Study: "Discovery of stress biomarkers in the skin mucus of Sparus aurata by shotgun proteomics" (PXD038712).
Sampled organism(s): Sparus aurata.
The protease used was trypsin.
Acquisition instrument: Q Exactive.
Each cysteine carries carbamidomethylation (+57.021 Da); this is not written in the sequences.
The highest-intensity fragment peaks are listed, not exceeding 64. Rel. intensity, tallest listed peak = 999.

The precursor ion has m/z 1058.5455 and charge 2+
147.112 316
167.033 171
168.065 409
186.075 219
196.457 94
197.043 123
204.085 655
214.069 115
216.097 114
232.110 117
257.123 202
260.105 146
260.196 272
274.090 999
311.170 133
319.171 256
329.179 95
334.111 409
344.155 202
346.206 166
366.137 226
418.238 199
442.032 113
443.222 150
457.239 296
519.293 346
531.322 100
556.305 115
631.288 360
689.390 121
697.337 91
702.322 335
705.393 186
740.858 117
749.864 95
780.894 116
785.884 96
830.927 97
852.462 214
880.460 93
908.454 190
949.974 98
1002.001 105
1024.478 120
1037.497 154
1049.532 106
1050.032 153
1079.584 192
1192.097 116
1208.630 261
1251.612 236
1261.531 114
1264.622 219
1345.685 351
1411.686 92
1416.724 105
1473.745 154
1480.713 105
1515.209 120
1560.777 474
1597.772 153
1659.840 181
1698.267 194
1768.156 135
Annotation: y1 +K = 147.112, y2 +L = 260.196, y4 +CV = 519.293, y6 +SV = 705.393, y7 +F = 852.462, y10 +GGI = 1079.584, y11 +E = 1208.630, y12 +H = 1345.685, y13 +A = 1416.724, y14 +G = 1473.745, y15 +S = 1560.777, y15++ = 780.894, y16 +V = 1659.840, y19++ +SQQ = 1002.001, b3 +ISQ = 329.179, b4 +Q = 457.239, b5 +V = 556.305, b9 = 908.454, b10 +E = 1037.497, b13 +GGI = 1264.622, b14 +F = 1411.686, b15++ +S = 749.864, y18-NH3++ = 949.974, b3-H2O = 311.170, b14-H2O++ = 697.337, b15-H2O = 1480.713, b15-H2O++ = 740.858, a9 = 880.460, precursor-H2O++ = 1049.532, precursor-NH3++ = 1050.032, int. SQ = 216.097, int. VC-CO = 232.110, int. QQ = 257.123, int. VC = 260.105, int. SQQ = 344.155, int. SQQV = 443.222
First choice: ISQQVSGAHEGGIFSVCVLK (almost certain, 99%)
Modified residues: only the fixed ones
Monoisotopic mass: 2115.0783 Da
Matched intensity: 50%
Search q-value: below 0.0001
Protein: EMAP like 2 (EML2, A0A671WED7)
Protein positions: 435-454
Taxon: Sparus aurata
Observed mass: 2115.076 Da
Order taken from the database: S2-Q3, G11-I13, C17-V18